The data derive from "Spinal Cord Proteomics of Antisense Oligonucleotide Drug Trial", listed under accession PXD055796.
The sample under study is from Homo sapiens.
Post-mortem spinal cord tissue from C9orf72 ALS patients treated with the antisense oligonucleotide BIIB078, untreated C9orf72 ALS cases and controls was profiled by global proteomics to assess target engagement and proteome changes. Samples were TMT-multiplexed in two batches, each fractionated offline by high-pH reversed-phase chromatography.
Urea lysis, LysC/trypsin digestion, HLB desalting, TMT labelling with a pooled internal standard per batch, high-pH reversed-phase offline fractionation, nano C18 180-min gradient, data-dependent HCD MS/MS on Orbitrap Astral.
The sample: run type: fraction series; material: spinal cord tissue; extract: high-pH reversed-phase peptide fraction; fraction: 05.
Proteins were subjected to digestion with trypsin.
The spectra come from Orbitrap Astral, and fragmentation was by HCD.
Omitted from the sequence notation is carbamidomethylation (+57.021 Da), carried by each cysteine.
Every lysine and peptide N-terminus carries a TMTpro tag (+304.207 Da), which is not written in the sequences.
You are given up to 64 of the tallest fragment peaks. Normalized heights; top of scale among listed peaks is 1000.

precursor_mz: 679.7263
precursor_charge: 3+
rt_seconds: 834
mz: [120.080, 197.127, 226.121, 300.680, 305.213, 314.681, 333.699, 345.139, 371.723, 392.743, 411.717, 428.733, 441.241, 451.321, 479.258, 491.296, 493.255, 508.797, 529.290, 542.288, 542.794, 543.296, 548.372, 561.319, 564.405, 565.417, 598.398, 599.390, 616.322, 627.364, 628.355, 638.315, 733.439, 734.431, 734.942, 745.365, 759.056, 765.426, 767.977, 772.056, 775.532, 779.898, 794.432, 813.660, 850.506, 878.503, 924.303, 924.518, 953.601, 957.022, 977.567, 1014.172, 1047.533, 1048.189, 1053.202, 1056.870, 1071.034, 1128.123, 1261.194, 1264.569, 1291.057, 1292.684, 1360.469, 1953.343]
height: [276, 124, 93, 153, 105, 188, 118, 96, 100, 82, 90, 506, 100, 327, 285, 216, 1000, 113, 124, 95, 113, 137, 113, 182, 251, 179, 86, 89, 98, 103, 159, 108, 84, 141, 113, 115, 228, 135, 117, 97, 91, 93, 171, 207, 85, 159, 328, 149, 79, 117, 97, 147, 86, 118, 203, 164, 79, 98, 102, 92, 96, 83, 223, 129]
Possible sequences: {"WHLDEVFLELK": "99%"}
Mods: only the fixed ones
Formula: C85[13C]14H151N17[15N]4O24
Precursor error: -1.0 ppm
Bonds covered: 8 of 10
Species: Homo sapiens
Order not fixed by the main ion series: L3-D4, L8-E9
Fragment annotation:
- b5^2, 493.255
- b4^2, 428.733
- y1, 451.321
- imm F, 120.080
- y2, 564.405
- b1, 491.296
- b2^2, 314.681
- b2, 628.355
- b6^2+i, 543.296
- y10-17^2, 765.426
- b6^2, 542.794
- cleaved tag, 305.213
- b7^2, 616.322
- y5, 953.601